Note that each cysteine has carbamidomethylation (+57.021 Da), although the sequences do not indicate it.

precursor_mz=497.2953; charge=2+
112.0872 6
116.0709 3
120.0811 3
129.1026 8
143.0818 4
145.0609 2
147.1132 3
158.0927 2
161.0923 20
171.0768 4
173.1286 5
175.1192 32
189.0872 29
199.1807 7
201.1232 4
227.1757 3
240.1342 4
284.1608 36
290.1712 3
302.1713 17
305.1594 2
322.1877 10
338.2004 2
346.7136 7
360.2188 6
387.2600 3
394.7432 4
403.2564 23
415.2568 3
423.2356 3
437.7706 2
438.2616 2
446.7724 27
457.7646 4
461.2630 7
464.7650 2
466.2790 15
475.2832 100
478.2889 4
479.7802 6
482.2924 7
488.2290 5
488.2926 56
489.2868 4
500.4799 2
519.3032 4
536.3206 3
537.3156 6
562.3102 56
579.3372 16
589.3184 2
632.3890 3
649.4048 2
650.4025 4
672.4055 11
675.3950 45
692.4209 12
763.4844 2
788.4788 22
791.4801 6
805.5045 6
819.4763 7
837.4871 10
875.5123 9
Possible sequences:
- TSLITRFR, high
PTMs: none
Formula: C44H76N14O12
Mass error: -0.7 ppm
Bond coverage: 7 of 7
Ions assigned: 175.1192 y1, 322.1877 y2, 478.2889 y3, 579.3372 y4, 290.1712 y4(2+), 692.4209 y5, 346.7136 y5(2+), 805.5045 y6, 403.2564 y6(2+), 446.7724 y7(2+), 189.0872 b2, 302.1713 b3, 415.2568 b4, 672.4055 b6, 819.4763 b7, 158.0927 y1-NH3, 305.1594 y2-NH3, 461.2630 y3-NH3, 562.3102 y4-NH3, 675.3950 y5-NH3, 338.2004 y5-NH3(2+), 788.4788 y6-NH3, 394.7432 y6-NH3(2+), 875.5123 y7-NH3, 437.7706 y7-H2O(2+), 438.2616 y7-NH3(2+), 171.0768 b2-H2O, 284.1608 b3-H2O, 161.0923 a2, 387.2600 a4, 791.4801 a7, 488.2926 precursor-H2O(2+), 173.1286 int SL-CO, 199.1807 int LI-CO, 201.1232 int SL, 227.1757 int LI, 112.0872 immonium R-NH3, 120.0811 immonium F

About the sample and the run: Recorded for this sample: run type: standard. Fragmentation by HCD. The peptides are synthetic standards.